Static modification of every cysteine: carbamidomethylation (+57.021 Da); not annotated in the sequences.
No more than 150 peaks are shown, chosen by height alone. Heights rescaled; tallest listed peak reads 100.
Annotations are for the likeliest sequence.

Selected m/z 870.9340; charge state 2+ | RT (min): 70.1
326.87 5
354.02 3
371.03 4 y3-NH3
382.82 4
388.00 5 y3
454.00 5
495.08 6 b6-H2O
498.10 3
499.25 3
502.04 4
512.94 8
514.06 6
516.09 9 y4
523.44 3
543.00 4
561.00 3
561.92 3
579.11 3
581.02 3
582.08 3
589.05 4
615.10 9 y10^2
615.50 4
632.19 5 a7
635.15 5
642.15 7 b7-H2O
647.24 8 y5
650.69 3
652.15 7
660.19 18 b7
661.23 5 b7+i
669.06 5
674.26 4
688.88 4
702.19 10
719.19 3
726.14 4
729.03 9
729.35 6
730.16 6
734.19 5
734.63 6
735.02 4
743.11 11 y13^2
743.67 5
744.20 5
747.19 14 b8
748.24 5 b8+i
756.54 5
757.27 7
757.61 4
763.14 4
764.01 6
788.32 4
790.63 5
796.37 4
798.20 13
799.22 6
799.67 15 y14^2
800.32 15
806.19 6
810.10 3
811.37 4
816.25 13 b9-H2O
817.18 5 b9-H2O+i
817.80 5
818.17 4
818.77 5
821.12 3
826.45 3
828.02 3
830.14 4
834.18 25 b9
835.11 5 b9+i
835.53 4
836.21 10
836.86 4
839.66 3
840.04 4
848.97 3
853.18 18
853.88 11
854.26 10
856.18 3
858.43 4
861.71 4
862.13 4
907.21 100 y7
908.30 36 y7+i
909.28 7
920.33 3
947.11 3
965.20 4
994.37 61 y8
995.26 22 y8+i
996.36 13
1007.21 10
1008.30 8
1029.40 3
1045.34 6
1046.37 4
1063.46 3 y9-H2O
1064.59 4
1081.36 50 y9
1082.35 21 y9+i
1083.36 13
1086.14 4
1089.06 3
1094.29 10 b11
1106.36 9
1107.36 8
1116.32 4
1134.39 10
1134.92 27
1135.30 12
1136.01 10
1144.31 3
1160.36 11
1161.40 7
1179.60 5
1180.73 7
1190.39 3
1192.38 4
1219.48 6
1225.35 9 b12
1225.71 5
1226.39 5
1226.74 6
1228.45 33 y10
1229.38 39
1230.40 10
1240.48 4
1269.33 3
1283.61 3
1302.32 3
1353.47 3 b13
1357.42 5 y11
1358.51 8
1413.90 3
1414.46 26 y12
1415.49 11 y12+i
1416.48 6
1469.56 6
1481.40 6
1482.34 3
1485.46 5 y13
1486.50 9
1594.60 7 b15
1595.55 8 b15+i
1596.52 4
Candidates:
* AALAGEFSSPYMQQLK | 99%
PTMs: none | Cleavages seen: 12 of 15 | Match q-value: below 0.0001 | Measured neutral mass: 1739.853 Da | Residues the ladder does not order: P10-Y11, Q14-L15

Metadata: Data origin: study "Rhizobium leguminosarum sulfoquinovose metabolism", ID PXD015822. Organism(s): Rhizobium cf. leguminosarum. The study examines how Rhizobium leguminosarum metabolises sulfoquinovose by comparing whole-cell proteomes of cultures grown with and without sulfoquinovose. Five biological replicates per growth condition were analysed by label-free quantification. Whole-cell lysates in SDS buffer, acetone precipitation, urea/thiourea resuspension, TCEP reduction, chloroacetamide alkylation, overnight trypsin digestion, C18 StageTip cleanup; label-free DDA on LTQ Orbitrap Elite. Recorded for this sample: material: whole cell lysate; treatment: sulfoquinovose. Enzyme: trypsin. Fragmentation was carried out by CID, with LTQ Orbitrap Elite as the instrument. The fragment scans are low resolution (about ±0.5 m/z).